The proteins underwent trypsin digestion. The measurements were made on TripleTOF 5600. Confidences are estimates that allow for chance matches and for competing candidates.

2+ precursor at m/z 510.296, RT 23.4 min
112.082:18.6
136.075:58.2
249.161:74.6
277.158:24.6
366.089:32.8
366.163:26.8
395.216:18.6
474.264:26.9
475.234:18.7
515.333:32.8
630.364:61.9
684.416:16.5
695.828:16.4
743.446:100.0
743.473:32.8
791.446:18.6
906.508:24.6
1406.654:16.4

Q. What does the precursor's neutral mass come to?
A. With 1.00728 as the proton mass, (m/z − 1.00728) × 2 = 1018.577 Da.

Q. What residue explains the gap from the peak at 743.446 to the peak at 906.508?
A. Delta = 163.062; match: tyrosine (Y) (residue mass 163.063).

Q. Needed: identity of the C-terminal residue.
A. R, arginine.

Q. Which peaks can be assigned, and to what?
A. 136.075 [immonium Y] | 249.161 [a2] | 277.158 [b2] | 515.333 [y4] | 630.364 [y5] | 743.446 [y6] | 906.508 [y7]

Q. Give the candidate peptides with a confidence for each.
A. IYLDVLQR
Confidence: almost certain